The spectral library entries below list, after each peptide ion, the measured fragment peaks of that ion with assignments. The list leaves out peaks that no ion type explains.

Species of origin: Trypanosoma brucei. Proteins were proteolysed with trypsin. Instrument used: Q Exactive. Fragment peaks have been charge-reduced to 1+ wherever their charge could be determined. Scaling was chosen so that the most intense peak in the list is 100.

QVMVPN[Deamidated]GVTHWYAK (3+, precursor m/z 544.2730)
(101.071,4) a1+
(104.053,25) immonium M
(110.072,13) immonium H
(129.102,21) y1-H2O+
(130.086,11) y1-NH3+
(136.076,4) immonium Y
(147.113,18) y1+
(157.097,6) internal GV
(159.092,9) immonium W
(185.092,13) internal PN[Deamidated]-CO
(200.139,24) a2+
(201.124,32) y2-NH3+
(203.121,19) internal VM-CO
(210.124,13) b2-H2O+
(211.108,2) b2-NH3+
(213.087,9) internal PN[Deamidated]
(218.150,12) y2+
(228.134,9) b2+
(231.116,6) internal VM
(239.114,6) internal TH
(270.109,5) internal PN[Deamidated]G
(324.145,3) internal HW
(341.163,16) b3-H2O+
(342.147,21) b3-NH3+
(359.175,3) b3+
(369.178,4) internal VPN[Deamidated]G
(381.213,7) y3+
(425.194,5) internal THW
(440.233,23) b4-H2O+
(567.291,17) y4+
(607.282,8) internal PN[Deamidated]GVTH
(704.350,16) y5+
(709.335,10) b7-H2O+
(805.400,24) y6+
(904.463,2) y7+
(961.490,30) y8+
(1046.504,5) b10-H2O+
(1076.517,42) y9+
(1155.560,16) y10-H2O+
(1173.569,100) y10+
How sure: firm, 99%

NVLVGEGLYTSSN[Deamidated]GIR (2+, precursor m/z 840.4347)
(102.055,11) immonium E
(129.103,21) internal VG-CO
(136.076,11) immonium Y
(157.097,4) internal VG
(159.077,3) internal GE-CO
(175.120,22) y1+
(185.164,13) internal VL-CO
(186.124,67) a2+
(187.072,5) internal GE
(213.159,10) internal VL
(214.119,79) b2+
(226.082,5) internal GEG-H2O
(244.093,6) internal GEG
(309.191,4) b3-H2O+
(310.179,4) b3-NH3+
(327.203,82) b3+
(345.224,50) y3+
(460.252,7) y4+
(547.284,5) y5+
(634.317,13) y6+
(735.365,20) y7+
(898.426,44) y8+
(1011.513,10) y9+
(1068.533,38) y10+
(1197.569,8) y11+
(1254.598,100) y12+
(1353.655,37) y13+
(1466.757,8) y14+
How sure: firm, 99%

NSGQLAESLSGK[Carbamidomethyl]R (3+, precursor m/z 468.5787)
(101.072,21) immonium Q
(102.056,24) immonium E
(112.088,6) immonium R-NH3
(158.092,8) y1-NH3+
(174.087,25) a2+
(175.119,54) y1+
(202.082,21) b2+
(242.078,5) b3-NH3+
(252.648,9) y4++
(273.118,8) internal SGQ
(299.171,8) internal GQL
(352.705,7) y6++
(360.236,5) y2+
(417.261,26) y3+
(504.290,100) y4+
(564.806,5) y10-NH3++
(617.374,22) y5+
(704.408,41) y6+
(815.436,26) y7-H2O+
(904.486,62) y8+
(1017.570,22) y9+
How sure: good, 90%